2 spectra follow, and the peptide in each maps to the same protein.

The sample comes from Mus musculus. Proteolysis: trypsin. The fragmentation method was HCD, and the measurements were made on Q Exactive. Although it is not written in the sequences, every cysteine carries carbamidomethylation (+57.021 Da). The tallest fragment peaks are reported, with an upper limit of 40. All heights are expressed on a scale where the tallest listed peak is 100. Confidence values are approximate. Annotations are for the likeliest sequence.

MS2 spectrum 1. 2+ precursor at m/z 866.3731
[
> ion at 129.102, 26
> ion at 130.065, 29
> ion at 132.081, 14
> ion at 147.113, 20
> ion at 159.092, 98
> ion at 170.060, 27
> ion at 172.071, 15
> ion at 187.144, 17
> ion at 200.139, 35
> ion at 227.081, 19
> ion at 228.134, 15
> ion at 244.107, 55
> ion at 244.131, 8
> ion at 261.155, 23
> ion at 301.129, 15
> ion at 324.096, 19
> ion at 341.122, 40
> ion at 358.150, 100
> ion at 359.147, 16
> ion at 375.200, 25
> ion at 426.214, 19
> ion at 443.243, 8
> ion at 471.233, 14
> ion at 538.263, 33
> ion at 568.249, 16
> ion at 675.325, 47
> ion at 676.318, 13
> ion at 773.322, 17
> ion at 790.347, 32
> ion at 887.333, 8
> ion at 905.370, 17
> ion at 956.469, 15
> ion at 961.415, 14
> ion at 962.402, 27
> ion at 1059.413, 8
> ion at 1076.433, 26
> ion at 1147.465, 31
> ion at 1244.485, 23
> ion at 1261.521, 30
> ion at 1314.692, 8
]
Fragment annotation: b3 358.150, imm(W) 159.092, b2 244.107, y5 675.325, b3-NH3 341.122, int NI-CO 200.139, y4 538.263, y6 790.347, y10 1147.465, y11 1261.521, y8 962.402, y1-H2O 129.102, y9 1076.433, y3 375.200, y11-NH3 1244.485, y2 261.155, y1 147.113, y7 905.370, y6-NH3 773.322, b5-NH3 568.249, int GN 172.071, int NI 228.134, int HY 301.129, b4 471.233, y2-NH3 244.131, y9-NH3 1059.413
Peptide matches:
* WGNINANGN(+0.98)DHYNNK: 0.85
* WGNINAN(+0.98)GNDHYNNK: 0.15

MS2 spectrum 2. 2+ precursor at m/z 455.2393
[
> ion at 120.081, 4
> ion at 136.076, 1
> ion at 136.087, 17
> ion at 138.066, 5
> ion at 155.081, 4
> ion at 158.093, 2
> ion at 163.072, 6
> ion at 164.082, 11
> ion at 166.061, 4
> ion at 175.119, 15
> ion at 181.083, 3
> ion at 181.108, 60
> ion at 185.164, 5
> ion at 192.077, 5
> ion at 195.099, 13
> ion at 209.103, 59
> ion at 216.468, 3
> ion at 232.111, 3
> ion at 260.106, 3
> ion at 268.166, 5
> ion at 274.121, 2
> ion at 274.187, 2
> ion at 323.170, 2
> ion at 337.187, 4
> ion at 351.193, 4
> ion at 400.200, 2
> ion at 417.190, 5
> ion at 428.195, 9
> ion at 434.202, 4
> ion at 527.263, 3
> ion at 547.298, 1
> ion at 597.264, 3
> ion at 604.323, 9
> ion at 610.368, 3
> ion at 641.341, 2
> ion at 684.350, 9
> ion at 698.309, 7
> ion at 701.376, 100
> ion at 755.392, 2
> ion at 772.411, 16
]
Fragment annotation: y6 701.376, a2 181.108, b2 209.103, y7 772.411, y1 175.119, int PGLC 428.195, y5 604.323, y6-NH3 684.350, y3-NH3 417.190, int PGL 268.166, int PG 155.081, y6++ 351.193, int CV-CO 232.111, int CV 260.106, int PGLCV 527.263, y2 274.187, y1-NH3 158.093, int LC 274.121, y7-NH3 755.392, y4 547.298
Peptide matches:
* HAPGLCVR: 0.99

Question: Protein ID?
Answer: Prostatic spermine-binding protein (Sbp, P15501).

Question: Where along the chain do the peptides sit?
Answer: HAPGLCVR (136-143), WGNINANGNDHYNNK (149-163).

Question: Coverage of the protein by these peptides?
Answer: The covered part amounts to 23 of 199 residues (12%).